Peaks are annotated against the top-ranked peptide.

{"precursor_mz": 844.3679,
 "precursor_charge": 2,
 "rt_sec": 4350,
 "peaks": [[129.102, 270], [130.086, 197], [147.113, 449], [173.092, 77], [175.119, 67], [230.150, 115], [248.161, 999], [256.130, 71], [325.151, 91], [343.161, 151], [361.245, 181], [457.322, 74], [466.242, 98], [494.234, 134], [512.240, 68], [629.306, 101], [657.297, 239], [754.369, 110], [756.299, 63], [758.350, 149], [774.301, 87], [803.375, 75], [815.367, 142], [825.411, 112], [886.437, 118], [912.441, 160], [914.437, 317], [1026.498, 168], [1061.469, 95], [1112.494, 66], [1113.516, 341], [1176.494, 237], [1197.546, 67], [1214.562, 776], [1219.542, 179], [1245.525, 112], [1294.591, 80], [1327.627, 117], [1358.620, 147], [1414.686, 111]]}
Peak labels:
y1 +K 147.113
y2 +T 248.161
y3 +L 361.245
y4 +C(triox) 512.240
y6 +M(ox)D 774.301
b5 494.234
b6 +Y 657.297
b7 +T 758.350
b8 +G 815.367
b9 +V 914.437
b10 +M(ox) 1061.469
b11 +D 1176.494
y1-H2O 129.102
y1-NH3 130.086
y2-H2O 230.150
y6-H2O 756.299
b11-CH4SO 1112.494
a5 466.242
a6 629.306
a9 886.437
Best match: AAVDHYTGVM(ox)DC(triox)LTK [good]
Modifications: oxidation on M10 and trioxidation on C12
Calculated mass: 1686.7229 Da
Source protein: Mitochondrial 2-oxodicarboxylate carrier 1 (ODC1, Q03028)
Observed mass: 1686.721 Da
Residues whose order the peaks leave open: A1-H5

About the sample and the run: Origin (species): Saccharomyces cerevisiae. The study asks how assembly of respiratory complex IV and ATP synthase (complex V) is coordinated in yeast mitochondria, identifying the protein Mra1 as a brake on complex IV assembly. Mitochondria from wild-type and knockout yeast were analysed by complexome profiling (blue-native gel slices) and by differential label-free proteomics of triplicate mitochondrial preparations. Experimental condition: material: mitochondria. The enzyme used for digestion was trypsin. Spectra from Orbitrap Exploris 480.